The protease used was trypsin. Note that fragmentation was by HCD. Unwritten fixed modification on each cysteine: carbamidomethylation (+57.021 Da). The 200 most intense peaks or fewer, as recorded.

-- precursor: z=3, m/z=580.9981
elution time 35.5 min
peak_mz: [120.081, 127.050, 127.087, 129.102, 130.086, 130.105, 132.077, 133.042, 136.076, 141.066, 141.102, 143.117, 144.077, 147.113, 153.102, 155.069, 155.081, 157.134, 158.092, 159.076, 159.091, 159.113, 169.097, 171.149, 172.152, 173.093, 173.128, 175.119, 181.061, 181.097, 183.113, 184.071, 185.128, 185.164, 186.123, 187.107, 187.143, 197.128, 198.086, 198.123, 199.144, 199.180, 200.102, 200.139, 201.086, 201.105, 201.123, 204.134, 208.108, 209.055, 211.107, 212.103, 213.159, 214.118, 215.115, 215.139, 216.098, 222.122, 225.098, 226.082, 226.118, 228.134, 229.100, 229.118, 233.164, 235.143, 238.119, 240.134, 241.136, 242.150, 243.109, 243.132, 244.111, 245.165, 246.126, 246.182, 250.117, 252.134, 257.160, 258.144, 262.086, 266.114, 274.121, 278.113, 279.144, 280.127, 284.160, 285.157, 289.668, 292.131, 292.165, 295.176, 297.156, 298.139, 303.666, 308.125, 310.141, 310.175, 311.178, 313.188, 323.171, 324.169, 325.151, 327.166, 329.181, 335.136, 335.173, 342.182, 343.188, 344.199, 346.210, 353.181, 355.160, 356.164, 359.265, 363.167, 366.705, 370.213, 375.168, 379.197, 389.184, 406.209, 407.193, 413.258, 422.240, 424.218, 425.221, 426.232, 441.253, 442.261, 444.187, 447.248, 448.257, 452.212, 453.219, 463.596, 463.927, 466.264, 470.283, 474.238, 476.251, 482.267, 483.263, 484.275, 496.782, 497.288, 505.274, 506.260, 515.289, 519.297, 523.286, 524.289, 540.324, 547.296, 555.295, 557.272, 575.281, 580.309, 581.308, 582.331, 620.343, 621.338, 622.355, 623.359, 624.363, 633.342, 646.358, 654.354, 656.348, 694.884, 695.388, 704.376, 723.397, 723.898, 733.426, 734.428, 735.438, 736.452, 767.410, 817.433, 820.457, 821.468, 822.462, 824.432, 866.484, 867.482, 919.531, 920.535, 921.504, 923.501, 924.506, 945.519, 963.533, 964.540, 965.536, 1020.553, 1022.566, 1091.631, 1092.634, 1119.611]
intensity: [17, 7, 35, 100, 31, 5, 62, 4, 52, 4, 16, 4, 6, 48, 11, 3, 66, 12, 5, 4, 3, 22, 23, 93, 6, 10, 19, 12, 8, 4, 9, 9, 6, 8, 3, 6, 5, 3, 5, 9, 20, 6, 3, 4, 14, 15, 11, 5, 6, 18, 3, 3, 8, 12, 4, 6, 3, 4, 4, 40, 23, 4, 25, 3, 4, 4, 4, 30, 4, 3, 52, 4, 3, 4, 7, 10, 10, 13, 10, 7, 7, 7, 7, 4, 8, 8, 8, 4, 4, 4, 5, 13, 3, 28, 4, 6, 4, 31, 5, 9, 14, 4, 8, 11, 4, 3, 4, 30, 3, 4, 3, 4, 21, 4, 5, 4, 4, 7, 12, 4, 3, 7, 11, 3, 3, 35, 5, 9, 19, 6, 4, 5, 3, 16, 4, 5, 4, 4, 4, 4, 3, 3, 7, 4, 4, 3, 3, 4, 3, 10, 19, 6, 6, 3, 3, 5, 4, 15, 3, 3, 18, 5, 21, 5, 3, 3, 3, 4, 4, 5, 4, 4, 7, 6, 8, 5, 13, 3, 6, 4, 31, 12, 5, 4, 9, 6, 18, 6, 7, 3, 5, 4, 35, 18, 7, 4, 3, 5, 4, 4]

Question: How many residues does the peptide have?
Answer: 16 residues long.

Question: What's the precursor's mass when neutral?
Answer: Mass (neutral) 1739.972 Da, computed as (m/z − 1.00728) × 3.

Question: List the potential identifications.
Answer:
  VVPGPAEKPMIVVNYK [almost certain, 98%]

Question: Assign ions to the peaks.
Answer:
  129.102 y1-H2O
  171.149 a2
  136.076 immonium Y
  147.113 y1
  963.533 y8
  424.218 y3
  130.086 y1-NH3
  310.175 y2
  342.182 internal PMI
  298.139 internal PAE
  226.118 internal GPA
  622.355 y5
  355.160 internal GPAE
  199.144 b2
  441.253 internal PMIV
  523.286 y4
  964.540 y8+i
  452.212 internal PGPAE
  580.309 internal PGPAEK
  323.171 internal PGPA
  735.438 y6
  252.134 internal PGP
  407.193 y3-NH3
  313.188 internal VVN
  426.232 internal PAEK
  866.484 y7
  280.127 internal PAE-H2O
  965.536 y8+2i
  723.397 y13²⁺
  406.209 y3-H2O
  172.152 a2+i
  540.324 internal PMIVV
  723.898 y13²⁺+i
  867.482 y7+i
  524.289 y4+i
  694.884 y12²⁺
  1091.631 y9
  130.105 y1-H2O+i
  623.359 y5+i
  292.165 y2-H2O
  311.178 y2+i
  425.221 y3+i
  1092.634 y9+i
  356.164 internal GPAE+i
  506.260 y4-NH3
  695.388 y12²⁺+i
  344.199 internal MIV
  329.181 internal AEK
  453.219 internal PGPAE+i
  505.274 y4-H2O
  482.267 y8²⁺
  343.188 internal PMI+i
  624.363 y5+2i
  646.358 y11²⁺
  476.251 internal VVNY
  581.308 internal PGPAEK+i

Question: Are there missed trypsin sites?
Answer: The peptide contains none.

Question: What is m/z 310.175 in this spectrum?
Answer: The peak at m/z 310.175 is y2: the last 2 residues (YK), charge 1+.